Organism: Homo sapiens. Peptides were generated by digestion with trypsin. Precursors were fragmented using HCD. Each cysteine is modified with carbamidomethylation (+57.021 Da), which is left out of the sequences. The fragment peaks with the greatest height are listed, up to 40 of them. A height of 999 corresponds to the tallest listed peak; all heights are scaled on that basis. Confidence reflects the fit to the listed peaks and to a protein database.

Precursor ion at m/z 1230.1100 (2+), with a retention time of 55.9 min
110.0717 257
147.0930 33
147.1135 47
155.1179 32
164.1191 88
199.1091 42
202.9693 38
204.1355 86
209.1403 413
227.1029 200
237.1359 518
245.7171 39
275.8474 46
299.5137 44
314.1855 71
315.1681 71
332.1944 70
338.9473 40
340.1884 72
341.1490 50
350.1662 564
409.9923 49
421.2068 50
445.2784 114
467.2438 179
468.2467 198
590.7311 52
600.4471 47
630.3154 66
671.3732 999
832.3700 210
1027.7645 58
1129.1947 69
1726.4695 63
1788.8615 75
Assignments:
  147.1135 y1
  204.1355 y2
  332.1944 y3
  445.2784 y4
  671.3732 y6
  237.1359 b2
  467.2438 b4
  630.3154 b5
  832.3700 b7
  314.1855 y3-H2O
  315.1681 y3-NH3
  350.1662 b3-H2O
  209.1403 a2
  199.1091 internal PE-CO
  227.1029 internal PE
  340.1884 internal IPE
  341.1490 internal DPQ
  468.2467 internal QIPE
  110.0717 Imm-H
Possible sequences:
- HVMVYSDPQDLFNQIPELQGK with an M+1 precursor | 65%
- HVMVYSDPQDLFN[Deamidated]QIPELQGK | 10%
- HVMVYSDPQ[Deamidated]DLFNQIPELQGK | 5%
- HVMVYSDPQDLFNQ[Deamidated]IPELQGK | 5%
Precursor neutral mass: 2458.205 Da (M+1 peak)